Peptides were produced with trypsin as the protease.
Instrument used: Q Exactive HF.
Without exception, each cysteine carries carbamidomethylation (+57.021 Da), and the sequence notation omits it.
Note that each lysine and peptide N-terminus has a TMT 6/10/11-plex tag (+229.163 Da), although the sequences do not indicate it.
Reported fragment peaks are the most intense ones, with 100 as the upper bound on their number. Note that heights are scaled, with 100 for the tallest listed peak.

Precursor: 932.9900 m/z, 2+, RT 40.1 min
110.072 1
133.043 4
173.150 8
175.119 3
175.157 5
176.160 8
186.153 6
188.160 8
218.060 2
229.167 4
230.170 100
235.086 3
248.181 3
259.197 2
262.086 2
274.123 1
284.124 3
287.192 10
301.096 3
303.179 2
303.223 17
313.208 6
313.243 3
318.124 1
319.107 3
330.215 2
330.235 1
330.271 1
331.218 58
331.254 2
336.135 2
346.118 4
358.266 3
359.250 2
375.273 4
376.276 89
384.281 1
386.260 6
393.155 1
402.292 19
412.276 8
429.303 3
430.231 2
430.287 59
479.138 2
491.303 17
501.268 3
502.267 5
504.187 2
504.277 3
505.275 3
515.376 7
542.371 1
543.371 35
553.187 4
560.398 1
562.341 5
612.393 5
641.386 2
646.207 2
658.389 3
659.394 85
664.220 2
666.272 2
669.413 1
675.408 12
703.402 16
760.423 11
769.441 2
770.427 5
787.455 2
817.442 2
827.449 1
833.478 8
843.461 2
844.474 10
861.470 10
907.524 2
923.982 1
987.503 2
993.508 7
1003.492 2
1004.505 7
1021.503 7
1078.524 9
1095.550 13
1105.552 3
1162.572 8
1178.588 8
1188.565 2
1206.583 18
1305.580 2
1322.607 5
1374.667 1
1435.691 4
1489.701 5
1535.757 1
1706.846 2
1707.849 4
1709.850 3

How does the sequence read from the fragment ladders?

Precursor m/z 932.9900, charge 2+, neutral mass 1863.965 Da.

The y series is read from the C-terminus and starts from water plus a proton (19.018):
y1 376.276: +357.258 = K(+229.16)
y2 491.303: +115.027 = D
y3 562.341: +71.038 = A
y4 659.394: +97.053 = P
y5 787.455: +128.061 = Q
y6 844.474: +57.019 = G
y7 1004.505: +160.031 = C(+57.02)
y8 1105.552: +101.047 = T
y9 1162.572: +57.020 = G
y10 1322.607: +160.035 = C(+57.02)
y11 1435.691: +113.084 = L/I
From the last y ion up to MH+: 429.28 = a gap that fits L/I + S, or T + V, after taking off the terminal +229.16 (order open)

b-ion series, N-terminus onward, starting at 1.007 (a proton):
b1 331.218: +330.211 = T with the terminal +229.16
b2 430.287: +99.069 = V
b3 543.371: +113.084 = L/I
b4 703.402: +160.031 = C(+57.02)
b5 760.423: +57.021 = G
b6 861.470: +101.047 = T
b7 1021.503: +160.033 = C(+57.02)
b8 1078.524: +57.021 = G
b9 1206.583: +128.059 = Q
b11 1374.667: +168.084 = a gap that fits A + P (order open)
b12 1489.701: +115.034 = D
How far from the last b ion to MH+ minus water? 357.26 = K(+229.16)

For the matched peptide, TVLCGTCGQPADK, the calculated mass is 1863.959 Da. Note that the steps do not separate L from I.

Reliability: high
Fragment ions:
133.04  imm C(cam)
218.06  internal CG
230.17  tag ion
262.09  internal TC
274.12  internal LC
284.12  internal PAD
301.10  internal CGT-H2O
303.22  a1
319.11  internal CGT
331.22  b1
346.12  internal CGQ
358.27  y1-H2O
359.25  y1-NH3
376.28  y1
402.29  a2
412.28  b2-H2O
430.29  b2
479.14  internal CGTC
491.30  y2
515.38  a3
543.37  b3
562.34  y3
641.39  y4-H2O
659.39  y4
675.41  a4
703.40  b4
760.42  b5
769.44  y5-H2O
770.43  y5-NH3
787.46  y5
827.45  y6-NH3
833.48  a6
843.46  b6-H2O
844.47  y6
861.47  b6
923.98  parent-H2O 2+
993.51  a7
1003.49  b7-H2O
1004.51  y7
1021.50  b7
1078.52  b8
1105.55  y8
1162.57  y9
1178.59  a9
1188.57  b9-H2O
1206.58  b9
1305.58  y10-NH3
1322.61  y10
1374.67  b11
1435.69  y11
1489.70  b12